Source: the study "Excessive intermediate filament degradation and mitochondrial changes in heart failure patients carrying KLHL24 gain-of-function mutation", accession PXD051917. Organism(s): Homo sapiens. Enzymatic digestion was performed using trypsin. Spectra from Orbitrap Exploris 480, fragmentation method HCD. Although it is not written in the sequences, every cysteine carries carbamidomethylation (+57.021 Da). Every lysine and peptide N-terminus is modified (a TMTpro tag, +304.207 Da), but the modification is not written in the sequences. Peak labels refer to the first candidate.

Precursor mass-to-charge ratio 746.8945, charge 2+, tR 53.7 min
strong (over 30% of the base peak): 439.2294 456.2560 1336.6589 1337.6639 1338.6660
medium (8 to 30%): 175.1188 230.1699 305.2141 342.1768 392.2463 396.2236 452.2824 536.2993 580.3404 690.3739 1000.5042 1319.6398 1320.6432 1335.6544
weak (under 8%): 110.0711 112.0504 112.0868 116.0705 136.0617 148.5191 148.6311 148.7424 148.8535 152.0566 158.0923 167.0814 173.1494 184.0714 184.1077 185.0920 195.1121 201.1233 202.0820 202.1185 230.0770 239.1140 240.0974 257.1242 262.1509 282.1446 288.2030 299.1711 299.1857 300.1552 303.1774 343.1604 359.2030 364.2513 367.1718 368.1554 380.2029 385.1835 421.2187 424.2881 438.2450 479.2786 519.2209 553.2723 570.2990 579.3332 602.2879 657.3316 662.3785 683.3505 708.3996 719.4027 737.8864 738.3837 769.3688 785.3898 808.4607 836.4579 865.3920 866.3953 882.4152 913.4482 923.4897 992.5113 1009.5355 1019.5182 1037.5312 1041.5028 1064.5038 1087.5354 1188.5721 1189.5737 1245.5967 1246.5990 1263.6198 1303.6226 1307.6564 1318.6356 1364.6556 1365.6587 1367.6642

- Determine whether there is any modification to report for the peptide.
  Modifications to report: none.

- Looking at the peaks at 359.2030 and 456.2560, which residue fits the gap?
  It works out to 97.0530, which fits proline (P) (residue mass 97.0528).

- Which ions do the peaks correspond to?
  175.1188: y1; 262.1509: y2; 359.2030: y3; 456.2560: y4; 570.2990: y5; 657.3316: y6; 785.3898: y7; 913.4482: y8; 1041.5028: y9; 452.2824: b1; 580.3404: b2; 708.3996: b3; 836.4579: b4; 923.4897: b5; 1037.5312: b6; 158.0923: y1-NH3; 342.1768: y3-NH3; 438.2450: y4-H2O; 439.2294: y4-NH3; 553.2723: y5-NH3; 1019.5182: b6-H2O; 424.2881: a1; 808.4607: a4; 1009.5355: a6; 737.8864: p-H2O++; 738.3837: p-NH3++; 282.1446: internal PPS; 385.1835: internal QQQ; 112.0868: immonium R-NH3; 305.2141: intact tag

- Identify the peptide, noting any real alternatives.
  FQQQSNPPSR, probability 99%

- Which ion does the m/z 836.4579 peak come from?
  m/z 836.4579: b4, the first 4 residues (FQQQ), charge 1+.